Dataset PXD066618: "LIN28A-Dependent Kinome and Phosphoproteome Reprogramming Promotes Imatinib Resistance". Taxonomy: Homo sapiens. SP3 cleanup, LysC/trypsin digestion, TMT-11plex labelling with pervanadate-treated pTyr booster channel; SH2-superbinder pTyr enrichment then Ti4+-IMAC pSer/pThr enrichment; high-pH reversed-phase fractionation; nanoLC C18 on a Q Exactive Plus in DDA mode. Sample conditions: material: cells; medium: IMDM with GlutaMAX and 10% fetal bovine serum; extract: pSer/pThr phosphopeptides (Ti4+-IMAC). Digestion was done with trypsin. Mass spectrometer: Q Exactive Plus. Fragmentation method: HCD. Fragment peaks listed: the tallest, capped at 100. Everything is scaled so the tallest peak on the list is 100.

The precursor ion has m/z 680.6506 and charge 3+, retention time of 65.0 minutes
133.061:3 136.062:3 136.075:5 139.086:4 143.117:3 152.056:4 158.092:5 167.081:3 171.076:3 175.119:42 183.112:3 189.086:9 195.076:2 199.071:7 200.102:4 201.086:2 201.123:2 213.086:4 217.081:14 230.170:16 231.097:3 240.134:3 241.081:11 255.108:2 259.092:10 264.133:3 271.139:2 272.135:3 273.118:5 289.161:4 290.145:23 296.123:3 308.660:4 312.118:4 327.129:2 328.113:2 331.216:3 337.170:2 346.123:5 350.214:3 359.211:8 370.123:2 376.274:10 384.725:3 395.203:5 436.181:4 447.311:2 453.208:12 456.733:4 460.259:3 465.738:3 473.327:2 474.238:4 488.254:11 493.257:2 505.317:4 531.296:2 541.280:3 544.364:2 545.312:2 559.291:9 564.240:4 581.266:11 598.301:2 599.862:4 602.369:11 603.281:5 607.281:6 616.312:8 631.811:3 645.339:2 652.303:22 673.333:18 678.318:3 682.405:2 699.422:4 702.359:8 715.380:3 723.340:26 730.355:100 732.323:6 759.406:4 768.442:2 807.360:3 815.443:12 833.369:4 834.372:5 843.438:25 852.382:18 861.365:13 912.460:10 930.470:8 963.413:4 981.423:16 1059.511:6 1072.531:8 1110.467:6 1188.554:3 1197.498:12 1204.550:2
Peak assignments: 175.12 (y1 +R), 290.15 (y2 +D), 453.21 (y3 +Y), 581.27 (y4 +Q), 652.30 (y5 +A), 723.34 (y6 +A), 852.38 (y7 +E), 981.42 (y8 +E), 1110.47 (y9 +E), 1197.50 (y10 +S), 359.21 (b1 +(+229.16)-E), 488.25 (b2 +E), 559.29 (b3 +A), 616.31 (b4 +G), 673.33 (b5 +G), 730.36 (b6 +G), 843.44 (b7 +I), 930.47 (b8 +S), 1059.51 (b9 +E), 1188.55 (b10 +E), 158.09 (y1-NH3), 272.14 (y2-H2O), 273.12 (y2-NH3), 436.18 (y3-NH3), 564.24 (y4-NH3), 834.37 (y7-H2O), 963.41 (y8-H2O), 732.32 (y14-H2O++), 541.28 (b3-H2O), 598.30 (b4-H2O), 912.46 (b8-H2O), 331.22 (a1), 460.26 (a2), 531.30 (a3), 645.34 (a5), 702.36 (a6), 815.44 (a7), 183.11 (internal IS-H2O), 189.09 (internal SE-CO), 199.07 (internal SE-H2O), 200.10 (internal AQ), 201.09 (internal EA), 201.12 (internal IS), 217.08 (internal SE), 231.10 (internal EE-CO), 241.08 (internal EE-H2O), 259.09 (internal EE), 271.14 (internal AAQ), 328.11 (internal SEE-H2O), 346.12 (internal SEE), 136.08 (Imm-Y), 230.17 (whole tag)
Peptide: (+229.16)-EEAGGGISEEEAAQYDR
Confidence in the match: confident
Alternatives: none close
Mods: a TMT 6/10/11-plex tag on the N-terminus
Elemental formula: C81[13C]4H131N22[15N]O35
Monoisotopic mass: 2038.9282 Da
Cleavages seen: 16 of 16
From protein: SUMO-activating enzyme subunit 1 (SAE1, Q9UBE0)
Residues: 5-21
Protein's organism: Homo sapiens
Measured neutral mass: 2038.930 Da
Order taken from the database: none